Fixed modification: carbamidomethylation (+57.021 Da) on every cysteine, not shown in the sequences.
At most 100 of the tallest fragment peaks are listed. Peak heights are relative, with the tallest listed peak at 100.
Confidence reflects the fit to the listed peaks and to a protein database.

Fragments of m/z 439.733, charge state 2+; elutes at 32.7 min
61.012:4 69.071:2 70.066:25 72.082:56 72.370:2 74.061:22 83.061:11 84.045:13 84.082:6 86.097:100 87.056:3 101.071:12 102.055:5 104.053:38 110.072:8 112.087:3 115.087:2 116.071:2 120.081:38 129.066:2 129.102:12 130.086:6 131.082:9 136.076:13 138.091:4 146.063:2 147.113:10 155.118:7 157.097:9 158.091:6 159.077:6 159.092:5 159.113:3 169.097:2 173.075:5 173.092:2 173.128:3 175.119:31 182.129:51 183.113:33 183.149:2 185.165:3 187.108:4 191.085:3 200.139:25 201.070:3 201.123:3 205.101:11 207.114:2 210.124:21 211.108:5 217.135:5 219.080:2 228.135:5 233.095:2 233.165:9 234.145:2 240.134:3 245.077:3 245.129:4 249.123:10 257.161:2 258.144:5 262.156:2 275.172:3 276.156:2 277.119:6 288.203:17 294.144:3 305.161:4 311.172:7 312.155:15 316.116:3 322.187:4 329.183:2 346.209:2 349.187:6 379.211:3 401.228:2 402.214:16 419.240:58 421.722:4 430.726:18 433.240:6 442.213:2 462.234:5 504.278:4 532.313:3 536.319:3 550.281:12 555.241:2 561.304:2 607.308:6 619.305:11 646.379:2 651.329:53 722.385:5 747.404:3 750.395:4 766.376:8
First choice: QVTMPFR - 99%
Mods: none | Formula: C39H63N11O10S | Matched intensity: 55% | Backbone bonds with an ion: 6 of 6 | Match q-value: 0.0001
Interpreted peaks: 70.066 = immonium P | 72.082 = immonium V | 74.061 = immonium T | 84.045 = immonium Q-17 | 101.071 = a1 | 104.053 = immonium M | 112.087 = immonium R-17 | 120.081 = immonium F | 158.091 = y1-17 | 173.128 = int. VT-28 | 175.119 = y1 | 183.113 = int. VT-18 | 200.139 = a2 | 201.123 = int. VT | 205.101 = int. TM-28 | 210.124 = b2-18 | 211.108 = b2-17 | 217.135 = int. PF-28 | 228.135 = b2 | 233.095 = int. TM | 245.129 = int. PF | 305.161 = y2-17 | 311.172 = b3-18 | 312.155 = b3-17 | 322.187 = y2 | 329.183 = b3 | 401.228 = y3-18 | 402.214 = y3-17 | 419.240 = y3 | 430.726 = prec-18^2 | 442.213 = b4-18 | 550.281 = y4 | 651.329 = y5 | 750.395 = y6

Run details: Digest: trypsin. Fragment ions were generated by HCD.